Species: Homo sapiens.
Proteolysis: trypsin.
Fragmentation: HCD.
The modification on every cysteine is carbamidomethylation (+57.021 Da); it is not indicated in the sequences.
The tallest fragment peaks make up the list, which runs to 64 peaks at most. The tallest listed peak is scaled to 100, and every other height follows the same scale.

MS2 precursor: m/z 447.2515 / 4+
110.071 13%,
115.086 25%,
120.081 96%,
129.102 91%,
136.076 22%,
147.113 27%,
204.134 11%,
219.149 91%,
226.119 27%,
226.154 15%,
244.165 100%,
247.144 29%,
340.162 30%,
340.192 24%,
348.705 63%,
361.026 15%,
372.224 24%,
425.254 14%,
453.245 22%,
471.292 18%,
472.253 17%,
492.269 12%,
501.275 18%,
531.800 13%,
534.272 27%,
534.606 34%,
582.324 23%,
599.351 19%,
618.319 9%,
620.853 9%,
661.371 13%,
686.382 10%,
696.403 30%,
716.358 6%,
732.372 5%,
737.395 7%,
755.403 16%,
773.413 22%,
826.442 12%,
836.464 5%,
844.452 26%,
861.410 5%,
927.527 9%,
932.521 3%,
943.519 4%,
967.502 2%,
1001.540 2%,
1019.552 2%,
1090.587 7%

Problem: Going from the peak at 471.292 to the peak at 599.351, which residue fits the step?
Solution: The gap is 128.059, which matches glutamine (Q), residue mass 128.059.

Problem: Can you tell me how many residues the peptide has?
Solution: Number of residues: 17.

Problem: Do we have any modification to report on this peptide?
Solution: No modification to report.

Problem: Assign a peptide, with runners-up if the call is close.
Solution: FVKKPASSSSAPQNIPK [0.99]

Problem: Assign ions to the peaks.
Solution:
  120.08 imm(F)
  129.10 y1-H2O
  147.11 y1
  219.15 a2
  226.12 int(PQ)
  226.15 y2-H2O
  244.17 y2
  247.14 b2
  340.16 int(PQN)
  340.19 y6-NH3^2+
  348.71 y6^2+
  453.25 int(PQNI)
  471.29 y4
  501.28 b10-H2O^2+
  582.32 y5-NH3
  599.35 y5
  696.40 y6
  836.46 y8-H2O
  932.52 b9
  1001.54 b10-H2O
  1019.55 b10
  1090.59 b11

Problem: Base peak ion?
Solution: The identity of the m/z 244.165 peak is y2: the last 2 residues (PK), charge 1+.

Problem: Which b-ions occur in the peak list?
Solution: b2, b9, b10 and b11.

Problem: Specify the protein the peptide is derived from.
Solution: Enhancer of mRNA-decapping protein 3 (EDC3, Q96F86), residues 103 to 119.